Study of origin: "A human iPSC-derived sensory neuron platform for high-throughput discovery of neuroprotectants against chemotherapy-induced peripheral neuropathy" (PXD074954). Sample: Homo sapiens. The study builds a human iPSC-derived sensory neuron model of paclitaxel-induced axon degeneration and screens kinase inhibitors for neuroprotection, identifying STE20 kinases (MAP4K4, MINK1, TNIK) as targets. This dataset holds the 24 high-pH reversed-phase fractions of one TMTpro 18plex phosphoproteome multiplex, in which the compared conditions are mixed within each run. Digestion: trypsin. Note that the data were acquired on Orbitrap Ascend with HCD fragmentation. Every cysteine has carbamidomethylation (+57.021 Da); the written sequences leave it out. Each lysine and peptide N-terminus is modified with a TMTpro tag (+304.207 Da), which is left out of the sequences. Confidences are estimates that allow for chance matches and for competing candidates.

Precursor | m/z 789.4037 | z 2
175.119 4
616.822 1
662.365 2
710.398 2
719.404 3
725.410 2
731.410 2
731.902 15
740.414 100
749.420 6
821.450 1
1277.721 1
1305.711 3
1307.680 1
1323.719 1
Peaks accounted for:
175.119: y1
740.414: precursor-98^2+
821.450: y6
1305.711: b8-98
Leading candidate: S[Phospho]RELYLQER
Confidence: 0.90
Molecular formula: C59[13C]7H110N17[15N]2O23P
Matched intensity: 75%
Bonds covered: 2 of 8
Source protein: Isoform 2 of 1-phosphatidylinositol 4,5-bisphosphate phosphodiesterase delta-1 (PLCD1, P51178-2)
Protein positions: 12-20